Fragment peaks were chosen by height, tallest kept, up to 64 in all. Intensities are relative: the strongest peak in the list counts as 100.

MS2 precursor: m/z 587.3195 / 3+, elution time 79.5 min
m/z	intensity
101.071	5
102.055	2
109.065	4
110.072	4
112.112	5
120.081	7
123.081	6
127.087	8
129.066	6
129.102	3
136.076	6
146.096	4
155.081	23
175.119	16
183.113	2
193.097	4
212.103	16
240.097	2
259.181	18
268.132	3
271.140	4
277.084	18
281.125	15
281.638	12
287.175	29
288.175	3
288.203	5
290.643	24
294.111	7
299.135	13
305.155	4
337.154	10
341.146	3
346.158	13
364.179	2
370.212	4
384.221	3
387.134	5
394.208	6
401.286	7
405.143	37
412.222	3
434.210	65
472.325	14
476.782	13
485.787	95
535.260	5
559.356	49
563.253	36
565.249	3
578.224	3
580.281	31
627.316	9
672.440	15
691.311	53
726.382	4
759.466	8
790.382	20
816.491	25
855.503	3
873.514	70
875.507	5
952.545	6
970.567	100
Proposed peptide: [+42.0106]-IFMEQVPGGSLSALLR - firm
Monoisotopic mass: 1758.9338 Da | Explained intensity: 68%
Matched peaks:
101.071	5	imm. Q
102.055	2	imm. E
109.065	4	?
110.072	4	?
112.112	5	?
120.081	7	imm. F
123.081	6	?
127.087	8	int(PG-CO)
129.066	6	?
129.102	3	?
136.076	6	?
146.096	4	?
155.081	23	int(PG)
175.119	16	y1
183.113	2	?
193.097	4	?
212.103	16	int(PGG)
240.097	2	?
259.181	18	?
268.132	3	?
271.140	4	?
277.084	18	?
281.125	15	?
281.638	12	?
287.175	29	?
288.175	3	?
288.203	5	y2
290.643	24	?
294.111	7	?
299.135	13	int(PGGS)
305.155	4	?
337.154	10	?
341.146	3	?
346.158	13	?
364.179	2	?
370.212	4	?
384.221	3	?
387.134	5	?
394.208	6	?
401.286	7	y3
405.143	37	?
412.222	3	int(PGGSL)
434.210	65	b3
472.325	14	y4
476.782	13	y10-H2O 2+
485.787	95	y10 2+
535.260	5	a4
559.356	49	y5
563.253	36	b4
565.249	3	?
578.224	3	?
580.281	31	?
627.316	9	?
672.440	15	y6
691.311	53	b5
726.382	4	?
759.466	8	y7
790.382	20	b6
816.491	25	y8
855.503	3	y9-H2O
873.514	70	y9
875.507	5	?
952.545	6	?
970.567	100	y10

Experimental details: In terms of species, the sample is from Homo sapiens. Peptides were produced with trypsin as the protease. The peptide ions were fragmented by HCD.